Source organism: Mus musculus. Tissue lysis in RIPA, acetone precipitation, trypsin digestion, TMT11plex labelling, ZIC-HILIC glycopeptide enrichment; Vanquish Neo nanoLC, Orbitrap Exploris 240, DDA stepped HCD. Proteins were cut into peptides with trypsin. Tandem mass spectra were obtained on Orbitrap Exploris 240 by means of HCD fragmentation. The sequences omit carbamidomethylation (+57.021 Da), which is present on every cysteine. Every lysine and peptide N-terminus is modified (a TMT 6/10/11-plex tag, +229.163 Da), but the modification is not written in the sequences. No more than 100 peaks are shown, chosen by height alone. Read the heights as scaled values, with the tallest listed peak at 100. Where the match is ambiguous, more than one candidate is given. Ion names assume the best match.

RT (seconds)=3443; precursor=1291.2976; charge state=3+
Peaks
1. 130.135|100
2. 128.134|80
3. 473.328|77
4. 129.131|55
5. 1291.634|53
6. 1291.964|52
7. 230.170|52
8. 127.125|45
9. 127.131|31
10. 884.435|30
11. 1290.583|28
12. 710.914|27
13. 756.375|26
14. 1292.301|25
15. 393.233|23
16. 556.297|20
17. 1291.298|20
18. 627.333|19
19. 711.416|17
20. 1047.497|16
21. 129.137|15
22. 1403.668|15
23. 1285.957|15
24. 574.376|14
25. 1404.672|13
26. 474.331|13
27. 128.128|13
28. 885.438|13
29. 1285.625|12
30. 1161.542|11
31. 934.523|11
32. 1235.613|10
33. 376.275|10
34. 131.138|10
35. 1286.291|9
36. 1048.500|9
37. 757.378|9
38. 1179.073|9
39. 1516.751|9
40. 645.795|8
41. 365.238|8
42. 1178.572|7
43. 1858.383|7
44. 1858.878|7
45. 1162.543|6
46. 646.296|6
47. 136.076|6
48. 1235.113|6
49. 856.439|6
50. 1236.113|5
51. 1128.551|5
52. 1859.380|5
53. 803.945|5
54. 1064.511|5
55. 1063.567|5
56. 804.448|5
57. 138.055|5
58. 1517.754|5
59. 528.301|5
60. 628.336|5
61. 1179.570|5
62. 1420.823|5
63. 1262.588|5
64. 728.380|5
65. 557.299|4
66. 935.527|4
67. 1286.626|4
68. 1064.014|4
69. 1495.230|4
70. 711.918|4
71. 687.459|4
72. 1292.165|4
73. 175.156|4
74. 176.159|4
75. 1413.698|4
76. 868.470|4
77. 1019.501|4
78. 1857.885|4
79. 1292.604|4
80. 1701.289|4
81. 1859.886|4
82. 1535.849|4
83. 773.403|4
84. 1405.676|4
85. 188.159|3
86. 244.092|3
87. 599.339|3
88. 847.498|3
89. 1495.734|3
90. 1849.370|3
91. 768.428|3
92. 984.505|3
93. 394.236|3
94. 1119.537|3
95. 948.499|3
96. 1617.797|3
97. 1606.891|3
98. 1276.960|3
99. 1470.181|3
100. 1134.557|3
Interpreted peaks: 376.275 y1+, 473.328 y2+, 574.376 y3+, 687.459 y4+, 847.498 y5+, 934.523 y6+, 1063.567 y7+, 1420.823 y8+, 710.914 y8++, 1535.849 y9+, 768.428 y9++, 1606.891 y10+, 803.945 y10++, 868.470 y11++, 1064.014 y14++, 1178.572 y16++, 1235.113 y17++, 393.233 b1+, 556.297 b2+, 627.333 b3+, 756.375 b4+, 884.435 b5+, 1047.497 b6+, 1161.542 b7+, 1403.668 b9+, 1516.751 b10+, 1617.797 b11+, 1119.537 y15-NH3++, 365.238 a1+, 528.301 a2+, 599.339 a3+, 728.380 a4+, 856.439 a5+, 1019.501 a6+, 1285.625 precursor-NH3+++, 1291.298 precursor+++, 244.092 internal-NE, 136.076 Y immonium, 230.170 whole tag, 127.125 reporter, 127.131 reporter, 128.128 reporter, 128.134 reporter, 129.131 reporter, 129.137 reporter, 130.135 reporter, 131.138 reporter, 394.236 b1+ 13C, 474.331 y2+ 13C, 557.299 b2+ 13C, 628.336 b3+ 13C, 711.416 y8++ 13C, 711.918 y8++ 13C2, 757.378 b4+ 13C, 804.448 y10++ 13C, 885.438 b5+ 13C, 935.527 y6+ 13C, 1048.500 b6+ 13C, 1064.511 y14++ 13C, 1162.543 b7+ 13C, 1179.073 y16++ 13C, 1179.570 y16++ 13C2, 1235.613 y17++ 13C, 1236.113 y17++ 13C2, 1285.957 precursor-NH3+++ 13C, 1286.291 precursor-NH3+++ 13C2, 1286.626 precursor-NH3+++ 13C3, 1291.634 precursor+++ 13C, 1291.964 precursor+++ 13C2, 1292.301 precursor+++ 13C3, 1404.672 b9+ 13C, 1405.676 b9+ 13C2, 1517.754 b10+ 13C
Possible identities:
1. YYAEQYNEILTQCCAEADKESCLTPK | 99%
Molecular formula: C159[13C]12H266N37[15N]3O55S3
Mass error: -0.3 ppm
Explained intensity: 89%
Cleavages seen: 22 of 25
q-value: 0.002
Observed mass: 3870.871 Da